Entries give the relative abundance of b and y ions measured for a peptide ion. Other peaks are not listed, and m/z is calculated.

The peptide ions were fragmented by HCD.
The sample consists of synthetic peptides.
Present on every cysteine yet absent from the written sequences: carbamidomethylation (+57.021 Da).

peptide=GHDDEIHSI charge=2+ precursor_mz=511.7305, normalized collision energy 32
110.071=999 = Imm-H
132.102=43 = y1
195.088=834 = b2
219.134=195 = y2
310.115=138 = b3
356.193=333 = y3
402.667=397 = b7^2
425.142=98 = b4
446.183=202 = b8^2
469.277=41 = y4
483.220=106 = y8^2
554.184=392 = b5
598.320=25 = y5
667.268=633 = b6
713.346=55 = y6
804.327=56 = b7
828.373=246 = y7
891.359=7 = b8

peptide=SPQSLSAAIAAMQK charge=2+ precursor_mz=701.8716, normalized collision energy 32
147.113=105 = y1
185.092=266 = b2
275.171=169 = y2
313.151=324 = b3
400.183=288 = b4
406.212=222 = y3
477.249=358 = y4
513.267=100 = b5
548.286=477 = y5
658.356=332 = y13^2
661.370=179 = y6
732.407=347 = y7
742.373=120 = b8
803.444=433 = y8
890.476=999 = y9
1003.560=299 = y10
1090.593=622 = y11
1218.651=116 = y12

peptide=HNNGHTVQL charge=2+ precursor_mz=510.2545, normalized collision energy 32
132.102=75 = y1
252.109=175 = b2
260.160=250 = y2
280.620=364 = b5^2
331.144=999 = b6^2
359.229=24 = y3
366.152=49 = b3
380.678=299 = b7^2
423.173=164 = b4
444.707=448 = b8^2
560.232=297 = b5
597.336=22 = y5
661.280=220 = b6
760.349=310 = b7
768.400=22 = y7
882.443=58 = y8
888.407=26 = b8

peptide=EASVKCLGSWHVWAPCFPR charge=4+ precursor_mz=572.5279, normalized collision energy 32
136.589=12 = y2^2
175.119=147 = y1
201.087=45 = b2
210.124=11 = y3^2
272.172=361 = y2
288.119=13 = b3
338.665=686 = y5^2
374.184=7 = y6^2
419.240=498 = y3
423.213=14 = b8^2
467.224=7 = y7^2
579.271=585 = y4
585.287=63 = y9^2
628.298=97 = b11^2
634.308=56 = y15^3
676.324=999 = y5
677.832=52 = b12^2
678.327=134 = y10^2
696.342=58 = y17^3
721.843=34 = y11^2
747.361=163 = y6
750.354=118 = y12^2
770.872=30 = b13^2
806.390=78 = b14^2
806.896=98 = y13^2
886.911=46 = y14^2
933.440=330 = y7
950.958=30 = y15^2
1032.508=103 = y8
1169.567=9 = y9

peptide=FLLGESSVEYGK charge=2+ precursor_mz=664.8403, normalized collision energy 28
147.113=124 = y1
204.134=109 = y2
261.160=999 = b2
367.198=135 = y3
374.244=108 = b3
496.240=69 = y4
534.764=193 = y10^2
560.308=34 = b5
591.306=47 = y11^2
595.309=35 = y5
647.340=62 = b6
682.341=85 = y6
769.373=271 = y7
898.415=132 = y8
955.437=734 = y9
1068.521=786 = y10
1181.605=36 = y11

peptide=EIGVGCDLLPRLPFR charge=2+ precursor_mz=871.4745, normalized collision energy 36
175.119=420 = y1
243.134=94 = b2
300.155=203 = b3
322.187=23 = y2
399.224=28 = b4
419.240=252 = y3
449.785=46 = y7^2
456.245=13 = b5
506.327=999 = y8^2
532.324=153 = y4
563.840=50 = y9^2
616.276=10 = b6
643.856=30 = y10^2
672.366=68 = y11^2
721.900=71 = y12^2
731.303=47 = b7
750.411=208 = y13^2
785.478=146 = y6
806.953=278 = y14^2
844.387=31 = b8
898.562=35 = y7
957.471=21 = b9
1011.646=65 = y8
1210.625=36 = b11
1286.704=11 = y10
1323.709=23 = b12
1343.725=58 = y11
1499.815=11 = y13
1567.830=31 = b14

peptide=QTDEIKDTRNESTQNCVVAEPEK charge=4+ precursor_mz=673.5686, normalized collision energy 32
147.113=120 = y1
276.155=30 = y2
336.682=35 = y6^2
373.208=615 = y3
502.251=83 = y4
573.288=418 = y5
587.267=117 = b5
587.282=117 = y10^2
587.606=94 = b15^3
587.613=94 = y15^3
672.356=999 = y6
759.855=51 = b13^2
771.425=265 = y7
821.387=44 = y21^3
823.884=117 = b14^2
830.389=39 = b7
880.906=266 = b15^2
880.915=266 = y15^2
931.437=122 = b8
931.439=122 = y16^2
931.455=122 = y8
960.921=82 = b16^2
1045.498=52 = y9